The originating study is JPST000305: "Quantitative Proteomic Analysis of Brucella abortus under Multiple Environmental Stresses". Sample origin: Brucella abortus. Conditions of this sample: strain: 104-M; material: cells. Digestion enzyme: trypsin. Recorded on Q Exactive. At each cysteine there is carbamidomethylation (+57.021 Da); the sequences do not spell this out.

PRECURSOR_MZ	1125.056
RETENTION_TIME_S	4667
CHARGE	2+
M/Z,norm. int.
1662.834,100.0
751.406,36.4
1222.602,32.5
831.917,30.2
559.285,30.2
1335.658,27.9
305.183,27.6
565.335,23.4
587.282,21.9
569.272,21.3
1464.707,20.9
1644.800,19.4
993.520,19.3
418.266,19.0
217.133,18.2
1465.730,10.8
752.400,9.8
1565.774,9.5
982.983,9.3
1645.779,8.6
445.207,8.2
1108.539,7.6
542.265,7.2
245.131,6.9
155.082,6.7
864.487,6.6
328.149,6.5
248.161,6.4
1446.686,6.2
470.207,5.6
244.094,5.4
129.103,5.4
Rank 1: VGEGPFPTELNDEIGEFLGTK
Probability: 99%
PTMs: none | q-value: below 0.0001
Explained peaks: a2 = 129.103, GP internal = 155.082, PF-CO internal = 217.133, GEG internal = 244.094, PF internal = 245.131, y2 = 248.161, y3 = 305.183, PTE internal = 328.149, y4 = 418.266, a6 = 559.285, y5 = 565.335, b6-H2O = 569.272, b6 = 587.282, y7 = 751.406, y15++ = 831.917, y8 = 864.487, y9 = 993.520, y10 = 1108.539, y11 = 1222.602, y12 = 1335.658, y13 = 1464.707, y14 = 1565.774, y15-H2O = 1644.800, y15-NH3 = 1645.779, y15 = 1662.834